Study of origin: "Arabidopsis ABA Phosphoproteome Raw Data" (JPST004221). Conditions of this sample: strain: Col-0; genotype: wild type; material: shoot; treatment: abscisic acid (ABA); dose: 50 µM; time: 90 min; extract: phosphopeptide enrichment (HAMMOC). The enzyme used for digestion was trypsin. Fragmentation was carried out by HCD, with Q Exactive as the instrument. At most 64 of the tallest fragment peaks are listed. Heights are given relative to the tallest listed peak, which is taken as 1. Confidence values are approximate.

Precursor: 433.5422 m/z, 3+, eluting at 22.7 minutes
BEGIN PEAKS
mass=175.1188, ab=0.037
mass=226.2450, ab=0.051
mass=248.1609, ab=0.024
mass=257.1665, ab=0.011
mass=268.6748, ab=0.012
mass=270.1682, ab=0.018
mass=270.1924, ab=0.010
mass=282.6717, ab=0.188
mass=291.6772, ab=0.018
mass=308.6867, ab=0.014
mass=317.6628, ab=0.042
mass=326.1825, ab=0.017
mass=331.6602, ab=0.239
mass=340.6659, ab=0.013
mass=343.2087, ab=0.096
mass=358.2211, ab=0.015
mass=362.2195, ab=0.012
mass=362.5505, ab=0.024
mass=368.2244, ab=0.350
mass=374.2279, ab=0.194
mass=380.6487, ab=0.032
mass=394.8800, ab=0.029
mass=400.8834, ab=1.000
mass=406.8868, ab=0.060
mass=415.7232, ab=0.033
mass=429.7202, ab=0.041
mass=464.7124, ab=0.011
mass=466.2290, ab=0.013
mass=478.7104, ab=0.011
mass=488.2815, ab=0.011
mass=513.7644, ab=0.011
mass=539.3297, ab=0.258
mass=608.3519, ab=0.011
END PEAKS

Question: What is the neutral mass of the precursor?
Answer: The neutral mass is 1297.605 Da, from (m/z − 1.00728) × 3.

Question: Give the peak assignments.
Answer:
y1	175.1188
y3	343.2087
y5	539.3297
y5++	270.1682
b2	270.1924
b5++	380.6487
b7++	478.7104
y3-NH3	326.1825
y6-H3PO4	608.3519
y8-H3PO4++	466.2290
b4-H3PO4++	248.1609
b5-H3PO4++	331.6602
b7-H3PO4++	429.7202
b9-H3PO4++	513.7644
precursor-H3PO4+++	400.8834

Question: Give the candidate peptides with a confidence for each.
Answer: RIS[Phospho]RS[Phospho]PVPAR (firm, 99%)